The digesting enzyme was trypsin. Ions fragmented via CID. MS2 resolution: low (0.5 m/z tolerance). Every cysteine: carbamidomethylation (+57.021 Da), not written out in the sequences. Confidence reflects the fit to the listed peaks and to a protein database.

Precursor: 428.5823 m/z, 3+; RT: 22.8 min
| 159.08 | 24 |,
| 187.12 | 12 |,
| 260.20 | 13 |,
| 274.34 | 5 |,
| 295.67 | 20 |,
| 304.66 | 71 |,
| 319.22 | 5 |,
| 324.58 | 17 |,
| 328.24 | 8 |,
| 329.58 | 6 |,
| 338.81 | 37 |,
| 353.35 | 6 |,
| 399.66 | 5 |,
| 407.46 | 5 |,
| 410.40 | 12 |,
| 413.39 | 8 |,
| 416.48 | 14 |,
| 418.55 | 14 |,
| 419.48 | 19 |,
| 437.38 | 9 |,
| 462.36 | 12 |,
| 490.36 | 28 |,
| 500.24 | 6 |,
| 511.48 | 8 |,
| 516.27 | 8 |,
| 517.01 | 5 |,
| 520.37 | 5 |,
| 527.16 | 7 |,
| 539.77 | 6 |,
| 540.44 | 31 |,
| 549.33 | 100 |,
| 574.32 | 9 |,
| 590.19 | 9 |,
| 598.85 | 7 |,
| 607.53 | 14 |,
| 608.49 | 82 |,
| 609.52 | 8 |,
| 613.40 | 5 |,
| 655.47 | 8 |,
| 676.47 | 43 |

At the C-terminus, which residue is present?
It is lysine (K).

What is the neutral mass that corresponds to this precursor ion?
The value is 1282.725 Da, the product of (m/z − 1.00728) and 3.

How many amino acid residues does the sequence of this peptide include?
11 residues long.

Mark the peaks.
511.48 y4 | 608.49 y5 | 304.66 y5(2+) | 549.33 y9(2+) | 598.85 y10(2+) | 187.12 b2 | 353.35 b3 | 274.34 b5(2+) | 676.47 b6 | 338.81 b6(2+) | 159.08 a2 | 609.52 y5 M+1

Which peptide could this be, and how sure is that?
{"SVR[+10.0083]PPEPYK[+8.0142]GK[+8.0142]": 0.99}

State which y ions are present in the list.
y4, y5, y9 and y10.